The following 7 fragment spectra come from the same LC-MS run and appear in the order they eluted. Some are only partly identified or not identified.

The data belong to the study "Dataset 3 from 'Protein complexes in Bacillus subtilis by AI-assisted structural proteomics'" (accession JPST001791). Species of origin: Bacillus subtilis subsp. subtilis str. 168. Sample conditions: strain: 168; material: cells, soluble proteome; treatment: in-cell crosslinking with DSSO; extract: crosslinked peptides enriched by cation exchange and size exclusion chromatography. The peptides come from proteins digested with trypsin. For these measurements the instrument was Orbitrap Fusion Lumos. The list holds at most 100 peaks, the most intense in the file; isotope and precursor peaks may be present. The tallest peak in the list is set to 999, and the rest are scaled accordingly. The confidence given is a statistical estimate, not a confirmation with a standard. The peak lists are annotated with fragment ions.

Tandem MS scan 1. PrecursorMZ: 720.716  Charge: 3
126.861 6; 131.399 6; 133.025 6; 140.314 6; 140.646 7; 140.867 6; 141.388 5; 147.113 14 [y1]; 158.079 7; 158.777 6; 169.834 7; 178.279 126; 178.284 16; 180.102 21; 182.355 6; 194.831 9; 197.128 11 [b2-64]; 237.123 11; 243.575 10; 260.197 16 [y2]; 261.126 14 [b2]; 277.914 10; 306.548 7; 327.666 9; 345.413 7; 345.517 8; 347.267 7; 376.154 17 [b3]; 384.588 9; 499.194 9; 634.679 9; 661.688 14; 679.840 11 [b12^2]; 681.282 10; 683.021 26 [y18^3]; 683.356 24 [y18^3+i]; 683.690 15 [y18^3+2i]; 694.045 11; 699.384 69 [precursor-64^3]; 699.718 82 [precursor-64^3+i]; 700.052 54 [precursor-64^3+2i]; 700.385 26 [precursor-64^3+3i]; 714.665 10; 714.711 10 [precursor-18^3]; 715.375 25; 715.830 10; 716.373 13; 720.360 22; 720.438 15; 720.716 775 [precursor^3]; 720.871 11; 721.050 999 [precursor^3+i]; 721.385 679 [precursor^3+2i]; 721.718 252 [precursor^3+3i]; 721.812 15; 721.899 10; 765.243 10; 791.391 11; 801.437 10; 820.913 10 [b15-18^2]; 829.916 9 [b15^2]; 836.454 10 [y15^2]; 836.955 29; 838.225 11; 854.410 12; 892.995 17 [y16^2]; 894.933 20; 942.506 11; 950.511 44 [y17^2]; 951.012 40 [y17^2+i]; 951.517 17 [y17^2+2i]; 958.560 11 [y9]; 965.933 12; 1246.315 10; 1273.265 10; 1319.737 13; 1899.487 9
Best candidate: LM(ox)DIANKREDGVQTAEILK
P(correct): 90%

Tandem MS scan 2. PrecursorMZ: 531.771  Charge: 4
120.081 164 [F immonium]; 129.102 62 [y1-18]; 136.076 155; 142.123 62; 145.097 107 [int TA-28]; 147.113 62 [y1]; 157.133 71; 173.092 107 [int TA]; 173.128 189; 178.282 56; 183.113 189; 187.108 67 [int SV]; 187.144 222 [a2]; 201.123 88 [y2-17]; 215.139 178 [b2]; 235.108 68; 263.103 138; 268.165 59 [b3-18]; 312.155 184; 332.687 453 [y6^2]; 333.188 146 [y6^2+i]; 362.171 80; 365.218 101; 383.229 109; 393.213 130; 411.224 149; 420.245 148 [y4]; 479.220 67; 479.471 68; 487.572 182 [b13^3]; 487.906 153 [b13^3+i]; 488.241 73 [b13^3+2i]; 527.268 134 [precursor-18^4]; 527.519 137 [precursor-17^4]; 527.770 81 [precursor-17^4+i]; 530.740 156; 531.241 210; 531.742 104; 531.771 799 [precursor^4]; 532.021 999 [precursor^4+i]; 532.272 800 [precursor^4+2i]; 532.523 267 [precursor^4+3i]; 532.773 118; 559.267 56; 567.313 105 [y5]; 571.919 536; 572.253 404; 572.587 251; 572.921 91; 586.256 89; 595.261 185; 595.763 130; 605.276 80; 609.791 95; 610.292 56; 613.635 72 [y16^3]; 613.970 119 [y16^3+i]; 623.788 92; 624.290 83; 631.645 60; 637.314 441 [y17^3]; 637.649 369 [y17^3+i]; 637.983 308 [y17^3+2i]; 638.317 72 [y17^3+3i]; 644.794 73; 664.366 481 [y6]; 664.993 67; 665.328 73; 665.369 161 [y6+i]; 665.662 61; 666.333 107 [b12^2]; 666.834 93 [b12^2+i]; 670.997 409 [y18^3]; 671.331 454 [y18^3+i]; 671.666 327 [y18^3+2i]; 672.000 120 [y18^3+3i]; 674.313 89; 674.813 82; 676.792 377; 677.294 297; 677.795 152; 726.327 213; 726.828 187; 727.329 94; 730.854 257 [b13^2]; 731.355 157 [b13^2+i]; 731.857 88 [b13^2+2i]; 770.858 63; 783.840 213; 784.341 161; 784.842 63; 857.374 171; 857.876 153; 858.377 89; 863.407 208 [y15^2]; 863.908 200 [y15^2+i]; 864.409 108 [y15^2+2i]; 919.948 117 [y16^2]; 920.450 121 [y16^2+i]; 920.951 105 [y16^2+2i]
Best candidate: ITALSVHVHDEEEPFTTAK
P(correct): 99%

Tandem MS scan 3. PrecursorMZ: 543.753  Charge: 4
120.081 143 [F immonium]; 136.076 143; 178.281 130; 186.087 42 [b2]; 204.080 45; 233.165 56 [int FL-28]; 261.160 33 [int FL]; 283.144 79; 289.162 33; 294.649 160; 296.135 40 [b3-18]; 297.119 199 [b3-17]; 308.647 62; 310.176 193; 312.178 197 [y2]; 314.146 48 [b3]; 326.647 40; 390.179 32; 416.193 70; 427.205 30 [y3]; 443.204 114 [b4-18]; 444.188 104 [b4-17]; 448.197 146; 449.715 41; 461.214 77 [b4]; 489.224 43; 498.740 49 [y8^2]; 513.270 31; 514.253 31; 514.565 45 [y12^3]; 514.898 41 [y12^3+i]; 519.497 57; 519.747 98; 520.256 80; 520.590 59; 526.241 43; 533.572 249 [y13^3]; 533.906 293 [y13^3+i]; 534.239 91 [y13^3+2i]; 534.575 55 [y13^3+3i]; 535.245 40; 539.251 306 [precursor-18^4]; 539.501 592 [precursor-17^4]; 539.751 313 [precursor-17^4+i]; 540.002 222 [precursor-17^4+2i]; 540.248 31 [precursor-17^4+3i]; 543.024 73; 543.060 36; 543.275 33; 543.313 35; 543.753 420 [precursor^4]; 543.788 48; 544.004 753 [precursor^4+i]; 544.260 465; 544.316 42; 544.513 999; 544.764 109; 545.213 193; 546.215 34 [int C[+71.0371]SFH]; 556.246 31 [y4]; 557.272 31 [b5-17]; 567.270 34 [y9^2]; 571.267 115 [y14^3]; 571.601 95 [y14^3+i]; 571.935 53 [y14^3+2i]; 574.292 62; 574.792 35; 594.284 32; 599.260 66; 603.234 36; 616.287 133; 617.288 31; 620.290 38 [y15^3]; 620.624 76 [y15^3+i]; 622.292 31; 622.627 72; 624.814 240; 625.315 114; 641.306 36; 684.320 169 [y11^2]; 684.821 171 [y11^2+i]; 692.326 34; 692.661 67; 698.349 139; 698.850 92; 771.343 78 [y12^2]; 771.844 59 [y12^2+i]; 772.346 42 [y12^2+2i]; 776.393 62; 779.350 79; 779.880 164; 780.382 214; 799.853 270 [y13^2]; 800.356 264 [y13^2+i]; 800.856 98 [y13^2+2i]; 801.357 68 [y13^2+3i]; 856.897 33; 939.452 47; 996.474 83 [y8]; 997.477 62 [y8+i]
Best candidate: QGQFLGC[+71.0371]SFHPELTEDHR
P(correct): 90%

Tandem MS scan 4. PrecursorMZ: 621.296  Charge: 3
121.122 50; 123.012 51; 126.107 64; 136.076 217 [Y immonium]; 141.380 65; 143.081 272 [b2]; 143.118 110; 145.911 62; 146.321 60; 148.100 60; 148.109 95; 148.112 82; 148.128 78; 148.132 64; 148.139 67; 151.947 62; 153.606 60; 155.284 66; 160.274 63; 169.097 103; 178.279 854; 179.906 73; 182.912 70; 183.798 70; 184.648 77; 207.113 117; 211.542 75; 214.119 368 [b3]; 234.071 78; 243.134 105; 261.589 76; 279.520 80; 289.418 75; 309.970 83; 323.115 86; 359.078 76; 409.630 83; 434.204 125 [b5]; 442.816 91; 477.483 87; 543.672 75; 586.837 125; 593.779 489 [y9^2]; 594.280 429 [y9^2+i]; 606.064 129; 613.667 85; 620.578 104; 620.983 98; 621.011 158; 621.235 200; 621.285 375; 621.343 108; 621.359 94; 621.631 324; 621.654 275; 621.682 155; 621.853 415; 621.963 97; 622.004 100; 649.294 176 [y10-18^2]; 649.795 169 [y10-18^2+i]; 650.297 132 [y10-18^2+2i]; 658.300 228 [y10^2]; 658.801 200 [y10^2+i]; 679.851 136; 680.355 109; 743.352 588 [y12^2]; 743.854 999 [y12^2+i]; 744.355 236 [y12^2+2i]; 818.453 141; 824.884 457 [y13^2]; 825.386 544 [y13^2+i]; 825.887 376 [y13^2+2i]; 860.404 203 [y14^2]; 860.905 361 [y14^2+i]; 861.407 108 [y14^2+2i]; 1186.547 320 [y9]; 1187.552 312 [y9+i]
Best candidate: AAAYGIEPDQLEEHYR
P(correct): 90%

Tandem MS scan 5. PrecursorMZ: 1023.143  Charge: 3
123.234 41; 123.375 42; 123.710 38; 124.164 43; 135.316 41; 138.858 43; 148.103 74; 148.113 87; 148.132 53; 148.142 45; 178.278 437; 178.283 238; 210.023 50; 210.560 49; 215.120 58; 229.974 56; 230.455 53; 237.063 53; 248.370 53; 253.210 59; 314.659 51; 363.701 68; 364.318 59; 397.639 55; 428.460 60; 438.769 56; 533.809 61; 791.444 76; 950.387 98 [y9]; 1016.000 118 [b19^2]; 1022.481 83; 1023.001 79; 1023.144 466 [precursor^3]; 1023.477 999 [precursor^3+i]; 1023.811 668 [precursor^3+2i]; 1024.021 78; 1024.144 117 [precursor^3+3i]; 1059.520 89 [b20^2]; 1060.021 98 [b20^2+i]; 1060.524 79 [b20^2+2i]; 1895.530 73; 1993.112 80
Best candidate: GAQTASHM(ox)IKPDLFFALDASPANDM(ox)SGDK
P(correct): 60%

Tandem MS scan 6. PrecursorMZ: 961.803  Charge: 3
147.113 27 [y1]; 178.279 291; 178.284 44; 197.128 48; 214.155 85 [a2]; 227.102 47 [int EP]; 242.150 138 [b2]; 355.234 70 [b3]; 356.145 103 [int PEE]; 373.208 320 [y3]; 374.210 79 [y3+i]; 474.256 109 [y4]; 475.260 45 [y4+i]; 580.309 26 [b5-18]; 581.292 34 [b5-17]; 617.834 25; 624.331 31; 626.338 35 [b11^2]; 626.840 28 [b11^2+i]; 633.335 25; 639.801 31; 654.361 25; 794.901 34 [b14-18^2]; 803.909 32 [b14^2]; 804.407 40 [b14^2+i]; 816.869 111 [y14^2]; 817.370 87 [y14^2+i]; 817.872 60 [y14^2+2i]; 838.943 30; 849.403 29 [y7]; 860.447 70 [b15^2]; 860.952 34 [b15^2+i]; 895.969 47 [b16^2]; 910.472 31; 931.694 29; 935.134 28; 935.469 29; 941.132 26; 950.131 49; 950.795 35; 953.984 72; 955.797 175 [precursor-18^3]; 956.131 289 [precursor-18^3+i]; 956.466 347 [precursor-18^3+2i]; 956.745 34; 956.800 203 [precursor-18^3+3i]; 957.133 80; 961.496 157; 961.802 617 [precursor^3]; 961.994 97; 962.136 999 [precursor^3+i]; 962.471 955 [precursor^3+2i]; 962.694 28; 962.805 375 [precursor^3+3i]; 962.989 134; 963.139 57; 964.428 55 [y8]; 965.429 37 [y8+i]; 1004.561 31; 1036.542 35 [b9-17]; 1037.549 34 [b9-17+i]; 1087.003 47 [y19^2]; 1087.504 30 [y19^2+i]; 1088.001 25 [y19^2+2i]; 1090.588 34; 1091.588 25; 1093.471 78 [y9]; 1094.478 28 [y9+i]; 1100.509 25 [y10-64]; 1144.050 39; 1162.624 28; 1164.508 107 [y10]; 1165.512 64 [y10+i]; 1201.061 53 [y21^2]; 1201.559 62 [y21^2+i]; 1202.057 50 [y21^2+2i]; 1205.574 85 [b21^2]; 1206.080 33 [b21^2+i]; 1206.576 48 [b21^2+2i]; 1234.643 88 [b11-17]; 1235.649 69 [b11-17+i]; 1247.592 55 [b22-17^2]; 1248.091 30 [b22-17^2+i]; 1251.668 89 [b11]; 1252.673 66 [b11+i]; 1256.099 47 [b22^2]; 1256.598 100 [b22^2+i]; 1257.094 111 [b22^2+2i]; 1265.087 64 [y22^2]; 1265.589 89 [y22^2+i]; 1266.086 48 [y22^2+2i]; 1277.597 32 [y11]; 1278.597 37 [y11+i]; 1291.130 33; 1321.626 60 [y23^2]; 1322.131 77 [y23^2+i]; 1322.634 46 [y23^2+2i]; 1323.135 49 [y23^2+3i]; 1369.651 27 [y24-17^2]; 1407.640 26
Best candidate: QLLQDLGREPTPEEIAEDM(ox)DLTPEK
P(correct): 99%

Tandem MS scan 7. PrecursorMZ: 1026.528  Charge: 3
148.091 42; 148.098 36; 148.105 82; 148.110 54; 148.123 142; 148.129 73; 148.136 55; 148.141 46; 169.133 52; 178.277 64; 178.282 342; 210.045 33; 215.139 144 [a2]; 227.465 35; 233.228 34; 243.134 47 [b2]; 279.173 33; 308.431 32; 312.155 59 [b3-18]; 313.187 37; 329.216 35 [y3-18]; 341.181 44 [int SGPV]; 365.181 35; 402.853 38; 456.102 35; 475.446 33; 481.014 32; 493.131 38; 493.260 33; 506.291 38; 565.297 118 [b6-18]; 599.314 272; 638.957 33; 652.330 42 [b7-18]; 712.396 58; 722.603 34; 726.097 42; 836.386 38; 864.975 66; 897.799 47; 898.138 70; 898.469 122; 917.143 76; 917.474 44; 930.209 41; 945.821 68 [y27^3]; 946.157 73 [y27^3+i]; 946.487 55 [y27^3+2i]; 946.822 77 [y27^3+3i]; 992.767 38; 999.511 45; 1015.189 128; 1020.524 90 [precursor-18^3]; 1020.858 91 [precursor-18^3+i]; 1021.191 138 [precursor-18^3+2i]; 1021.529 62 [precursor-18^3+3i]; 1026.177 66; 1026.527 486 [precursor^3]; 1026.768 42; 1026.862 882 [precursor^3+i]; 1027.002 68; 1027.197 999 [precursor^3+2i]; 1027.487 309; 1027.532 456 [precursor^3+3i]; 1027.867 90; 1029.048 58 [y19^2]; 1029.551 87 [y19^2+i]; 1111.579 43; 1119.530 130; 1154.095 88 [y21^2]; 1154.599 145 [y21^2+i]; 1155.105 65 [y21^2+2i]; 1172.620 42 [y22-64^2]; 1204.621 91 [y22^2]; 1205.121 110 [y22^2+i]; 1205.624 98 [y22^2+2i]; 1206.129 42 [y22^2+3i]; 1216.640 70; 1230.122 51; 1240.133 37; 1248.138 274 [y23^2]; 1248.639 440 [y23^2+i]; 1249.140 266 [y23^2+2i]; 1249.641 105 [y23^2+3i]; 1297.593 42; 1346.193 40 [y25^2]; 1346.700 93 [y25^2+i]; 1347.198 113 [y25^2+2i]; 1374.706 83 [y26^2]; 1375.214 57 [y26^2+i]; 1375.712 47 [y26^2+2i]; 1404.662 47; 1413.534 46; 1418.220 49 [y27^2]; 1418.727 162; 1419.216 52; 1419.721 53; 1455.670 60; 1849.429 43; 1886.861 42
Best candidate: ELSGPVSTSYTVEGNLLGHISIM(ox)VTELSK
P(correct): 90%